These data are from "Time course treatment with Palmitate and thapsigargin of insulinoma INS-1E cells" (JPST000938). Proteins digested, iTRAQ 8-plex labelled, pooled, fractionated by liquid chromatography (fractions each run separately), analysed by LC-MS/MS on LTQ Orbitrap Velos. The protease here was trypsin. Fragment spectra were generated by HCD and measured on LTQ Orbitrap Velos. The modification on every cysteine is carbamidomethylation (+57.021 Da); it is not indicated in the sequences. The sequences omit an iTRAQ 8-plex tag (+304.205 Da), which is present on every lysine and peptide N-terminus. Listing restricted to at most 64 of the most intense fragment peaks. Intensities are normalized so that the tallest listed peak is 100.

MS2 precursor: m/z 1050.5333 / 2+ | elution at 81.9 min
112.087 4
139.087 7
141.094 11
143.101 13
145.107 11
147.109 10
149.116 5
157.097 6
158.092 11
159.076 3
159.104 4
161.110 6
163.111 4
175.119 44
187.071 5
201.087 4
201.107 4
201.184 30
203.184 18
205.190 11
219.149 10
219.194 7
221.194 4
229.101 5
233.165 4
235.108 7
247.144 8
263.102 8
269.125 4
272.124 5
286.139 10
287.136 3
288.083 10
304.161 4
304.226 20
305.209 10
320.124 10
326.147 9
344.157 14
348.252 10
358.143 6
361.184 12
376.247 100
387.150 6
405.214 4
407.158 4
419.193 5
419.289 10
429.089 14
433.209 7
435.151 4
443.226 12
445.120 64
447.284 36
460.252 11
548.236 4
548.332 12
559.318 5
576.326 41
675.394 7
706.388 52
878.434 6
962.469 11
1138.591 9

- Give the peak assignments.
  175.119 = y1+; 304.161 = y2+; 361.184 = y3+; 460.252 = y4+; 559.318 = y5+; 706.388 = y6+; 878.434 = y8+; 1138.591 = y10+; 376.247 = b1+; 447.284 = b2+; 576.326 = b3+; 675.394 = b4+; 962.469 = b7+; 158.092 = y1-NH3+; 287.136 = y2-NH3+; 344.157 = y3-NH3+; 443.226 = y4-NH3+; 348.252 = a1+; 419.289 = a2+; 548.332 = a3+; 157.097 = int VG; 159.076 = int GE-CO; 187.071 = int GE; 201.087 = int AE; 219.149 = int FV-CO; 235.108 = int DF-CO; 247.144 = int FV; 263.102 = int DF; 272.124 = int VGD; 286.139 = int EVG; 288.083 = int GDD; 320.124 = int GDF; 387.150 = int VGDD; 419.193 = int GDFV; 433.209 = int DFLG; 435.151 = int GDDF; 112.087 = imm(R-NH3); 305.209 = cleaved tag

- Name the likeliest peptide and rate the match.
  AAEVGDDFLGDFVVGER (99%)